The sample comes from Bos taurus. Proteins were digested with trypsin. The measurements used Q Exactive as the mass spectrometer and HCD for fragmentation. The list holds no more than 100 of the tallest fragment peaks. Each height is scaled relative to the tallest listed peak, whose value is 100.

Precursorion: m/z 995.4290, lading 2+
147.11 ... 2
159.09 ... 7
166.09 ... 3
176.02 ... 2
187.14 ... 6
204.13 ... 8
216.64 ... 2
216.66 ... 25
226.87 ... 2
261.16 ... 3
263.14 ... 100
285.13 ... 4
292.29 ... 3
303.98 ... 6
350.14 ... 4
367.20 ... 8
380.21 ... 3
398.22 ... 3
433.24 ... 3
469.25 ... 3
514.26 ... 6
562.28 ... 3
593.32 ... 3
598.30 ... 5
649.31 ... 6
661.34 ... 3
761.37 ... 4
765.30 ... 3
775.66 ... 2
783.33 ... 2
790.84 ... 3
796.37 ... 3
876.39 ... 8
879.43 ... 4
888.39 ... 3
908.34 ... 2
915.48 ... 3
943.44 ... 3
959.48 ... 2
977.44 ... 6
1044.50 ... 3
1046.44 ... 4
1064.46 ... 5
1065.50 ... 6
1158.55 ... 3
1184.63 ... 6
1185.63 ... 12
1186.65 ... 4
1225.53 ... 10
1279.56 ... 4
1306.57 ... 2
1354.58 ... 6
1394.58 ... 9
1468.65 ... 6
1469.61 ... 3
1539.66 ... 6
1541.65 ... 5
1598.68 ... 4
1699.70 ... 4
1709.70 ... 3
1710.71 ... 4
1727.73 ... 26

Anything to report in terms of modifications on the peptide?
None.

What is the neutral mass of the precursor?
M = (m/z − 1.00728) × 2 = 1988.843 Da.

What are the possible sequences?
HFIAEYDTSSQDFGEPF
Estimated confidence: firm
Also possible: n/a

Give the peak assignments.
166.09 -> y1 | 263.14 -> y2 | 285.13 -> b2 | 398.22 -> b3 | 469.25 -> b4 | 598.30 -> b5 | 761.37 -> b6 | 876.39 -> b7 | 977.44 -> b8 | 1064.46 -> b9 | 1279.56 -> b11 | 1394.58 -> b12 | 1541.65 -> b13 | 1598.68 -> b14 | 1727.73 -> b15 | 380.21 -> b3-H2O | 1046.44 -> b9-H2O | 790.84 -> b14-H2O++ | 1709.70 -> b15-H2O | 1710.71 -> b15-NH3 | 261.16 -> int(FI)

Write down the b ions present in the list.
b2, b3, b4, b5, b6, b7, b8, b9, b11, b12, b13, b14 and b15.

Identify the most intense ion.
Peak at m/z 263.14, assigned y2: the last 2 residues (PF), charge 1+.